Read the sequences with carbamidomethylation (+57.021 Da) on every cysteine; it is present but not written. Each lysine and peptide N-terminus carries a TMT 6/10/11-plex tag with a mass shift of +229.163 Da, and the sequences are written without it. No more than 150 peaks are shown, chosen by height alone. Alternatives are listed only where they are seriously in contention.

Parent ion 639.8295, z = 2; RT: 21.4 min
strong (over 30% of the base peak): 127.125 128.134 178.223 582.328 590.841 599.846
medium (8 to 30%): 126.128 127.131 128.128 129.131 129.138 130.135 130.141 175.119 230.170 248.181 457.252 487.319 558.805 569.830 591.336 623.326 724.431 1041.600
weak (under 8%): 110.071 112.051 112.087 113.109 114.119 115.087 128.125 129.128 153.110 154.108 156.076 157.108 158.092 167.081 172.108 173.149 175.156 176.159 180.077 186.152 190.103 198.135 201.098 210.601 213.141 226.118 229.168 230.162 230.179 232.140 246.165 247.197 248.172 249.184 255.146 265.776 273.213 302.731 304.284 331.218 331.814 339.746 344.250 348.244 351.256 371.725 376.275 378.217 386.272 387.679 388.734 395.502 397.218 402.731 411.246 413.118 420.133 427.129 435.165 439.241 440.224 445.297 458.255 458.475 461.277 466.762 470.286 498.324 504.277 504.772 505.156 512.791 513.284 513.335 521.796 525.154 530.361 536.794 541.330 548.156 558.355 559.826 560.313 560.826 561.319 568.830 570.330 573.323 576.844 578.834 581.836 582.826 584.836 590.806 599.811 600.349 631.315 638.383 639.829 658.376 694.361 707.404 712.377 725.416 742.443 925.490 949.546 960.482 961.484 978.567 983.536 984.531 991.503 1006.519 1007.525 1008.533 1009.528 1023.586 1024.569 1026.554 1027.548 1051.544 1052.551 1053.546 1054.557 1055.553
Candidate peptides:
* TRAPS[Phospho]PQGR	firm, 99%
Modified residues: phosphorylation on S5
Chemical formula: C47[13C]4H89N17[15N]O18P
Calculated monoisotopic mass: 1277.6444 Da
Error: +0.0 ppm
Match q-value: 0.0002
Neutral mass: 1277.644 Da
Stretches of unproven order: P4-S5, P6-Q7
Annotation: imm R-NH3 at 112.09, reporter ion at 126.13, reporter ion at 127.13, reporter ion at 127.13, reporter ion at 128.13, reporter ion at 128.13, reporter ion at 128.13, reporter ion at 129.13, reporter ion at 129.13, reporter ion at 129.14, reporter ion at 130.14, reporter ion at 130.14, y1-H2O at 157.11, y1-NH3 at 158.09, y1 at 175.12, whole tag at 230.17, y2 at 232.14, b1 at 331.22, b6-H3PO4²⁺ at 411.25, y4-H2O at 439.24, y4-NH3 at 440.22, y4 at 457.25, y4+i at 458.26, b2 at 487.32, a3 at 530.36, b3-NH3 at 541.33, b3 at 558.36, parent-H3PO4²⁺ at 590.84, y6-H3PO4 at 623.33, parent-NH3²⁺ at 631.32, parent²⁺ at 639.83, y7-H3PO4 at 694.36, b5-H3PO4 at 724.43, b7-H3PO4 at 949.55

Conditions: The origin of the sample is Mus musculus. Digestion was done with trypsin. The spectra come from Orbitrap Fusion Lumos, and fragmentation was by HCD.